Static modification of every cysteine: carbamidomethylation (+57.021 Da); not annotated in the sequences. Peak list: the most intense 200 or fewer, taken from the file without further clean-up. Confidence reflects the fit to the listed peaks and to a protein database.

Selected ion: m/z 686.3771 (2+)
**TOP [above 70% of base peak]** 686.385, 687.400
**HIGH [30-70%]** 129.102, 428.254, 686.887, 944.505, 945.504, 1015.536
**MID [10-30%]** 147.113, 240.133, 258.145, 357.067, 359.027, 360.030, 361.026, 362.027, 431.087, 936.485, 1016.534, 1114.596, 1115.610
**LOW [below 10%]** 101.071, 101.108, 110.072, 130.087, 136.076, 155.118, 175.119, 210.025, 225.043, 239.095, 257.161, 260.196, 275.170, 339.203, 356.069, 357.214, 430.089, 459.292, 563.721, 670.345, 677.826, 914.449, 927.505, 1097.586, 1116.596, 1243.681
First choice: KEVAPTTGEAIQK - 99%
Modified residues: none | Molecular formula: C59H102N16O21 | Monoisotopic mass: 1370.7405 Da | Bonds covered: 6 of 12 | Precursor neutral mass: 1370.740 Da
Peak annotations: y9 (944.505) | y1-H2O (129.102) | y9 iso1 (945.504) | y10 (1015.536) | b4 (428.254) | b2-H2O (240.133) | b2 (258.145) | y11 (1114.596) | y10 iso1 (1016.534) | y1 (147.113) | b3 (357.214) | y2 (275.170) | y4 (459.292) | y2-H2O (257.161) | b11 (1097.586) | Q immonium (101.071) | b3-H2O (339.203) | y1-NH3 (130.087) | a1 (101.108)

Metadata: Species of origin: Drosophila melanogaster. Experimental condition: material: whole larvae lysate; extract: anti-Myc immunoprecipitation. The digest was prepared with trypsin. The mass spectrometer was Q Exactive.